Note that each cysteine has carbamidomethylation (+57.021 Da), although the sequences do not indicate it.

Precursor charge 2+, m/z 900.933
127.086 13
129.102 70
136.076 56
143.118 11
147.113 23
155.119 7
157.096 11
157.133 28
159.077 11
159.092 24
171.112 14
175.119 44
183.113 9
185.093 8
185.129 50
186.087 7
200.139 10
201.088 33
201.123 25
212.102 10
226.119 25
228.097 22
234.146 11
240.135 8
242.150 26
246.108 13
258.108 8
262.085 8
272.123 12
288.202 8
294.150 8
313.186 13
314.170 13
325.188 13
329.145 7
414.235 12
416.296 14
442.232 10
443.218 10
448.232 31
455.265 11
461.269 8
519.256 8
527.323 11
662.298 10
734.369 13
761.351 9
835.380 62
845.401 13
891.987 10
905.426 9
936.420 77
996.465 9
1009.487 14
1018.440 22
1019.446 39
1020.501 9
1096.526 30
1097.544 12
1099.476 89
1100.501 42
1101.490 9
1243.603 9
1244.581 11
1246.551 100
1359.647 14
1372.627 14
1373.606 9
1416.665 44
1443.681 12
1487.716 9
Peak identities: 175.119: y1+; 448.232: y3+; 835.380: y7+; 936.420: y8+; 1099.476: y9+; 1246.551: y10+; 1359.647: y11+; 1416.665: y12+; 1487.716: y13+; 185.129: b2+; 314.170: b3+; 442.232: b5+; 157.133: a2+; 414.235: a5+; 143.118: internal GL-CO; 159.077: internal TG; 171.112: internal GL; 201.088: internal AE; 242.150: internal AGL; 258.108: internal EAG; 272.123: internal AEA; 329.145: internal AEAG; 136.076: imm Y
Match: LAEAGLFYTGTNDLCR 0.99
Modified residues: only the fixed ones | Calculated mass: 1799.8512 Da | Bonds covered: 10 of 15 | Precursor neutral mass: 1799.851 Da | Order not shown by the fragments: L1-A2, G10-D13, L14-C15

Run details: Organism of origin: Dreissena polymorpha. Enzyme: trypsin. The instrument was Q Exactive.